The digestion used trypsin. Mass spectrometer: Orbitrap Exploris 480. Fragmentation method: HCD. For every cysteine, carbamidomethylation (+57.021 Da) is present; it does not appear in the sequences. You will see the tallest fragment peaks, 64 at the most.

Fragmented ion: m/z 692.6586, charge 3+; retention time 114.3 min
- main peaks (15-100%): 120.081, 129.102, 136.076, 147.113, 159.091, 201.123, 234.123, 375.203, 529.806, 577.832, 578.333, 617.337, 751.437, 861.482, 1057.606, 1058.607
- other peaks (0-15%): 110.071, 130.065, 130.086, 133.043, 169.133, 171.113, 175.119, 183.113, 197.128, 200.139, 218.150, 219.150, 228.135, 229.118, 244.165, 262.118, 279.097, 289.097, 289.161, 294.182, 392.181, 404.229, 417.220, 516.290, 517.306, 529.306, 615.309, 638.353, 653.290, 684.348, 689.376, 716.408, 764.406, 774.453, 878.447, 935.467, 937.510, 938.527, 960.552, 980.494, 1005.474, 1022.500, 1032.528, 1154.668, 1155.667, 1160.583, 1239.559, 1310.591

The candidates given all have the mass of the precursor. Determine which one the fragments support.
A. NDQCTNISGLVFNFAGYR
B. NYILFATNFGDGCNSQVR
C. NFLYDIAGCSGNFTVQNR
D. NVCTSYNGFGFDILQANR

Final answer: C, NFLYDIAGCSGNFTVQNR.

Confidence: 99%
Peak assignments: 120.081 = imm F, 133.043 = imm C(cam), 136.076 = imm Y, 175.119 = y1, 234.123 = a2, 262.118 = b2, 289.097 = AGC internal, 289.161 = y2, 375.203 = b3, 392.181 = LYD internal, 417.220 = y3, 516.290 = y4, 617.337 = y5, 653.290 = b5, 764.406 = y6, 878.447 = y7, 935.467 = y8, 1005.474 = y9-17, 1022.500 = y9, 1239.559 = y11, 1310.591 = y12
Probably co-isolated: DLPPVSGSIIWAK (2+), giving 147.113 = y1, 218.150 = y2, 229.118 = b2, 404.229 = y3, 774.453 = y7, 861.482 = y8, 960.552 = y9, 1057.606 = y10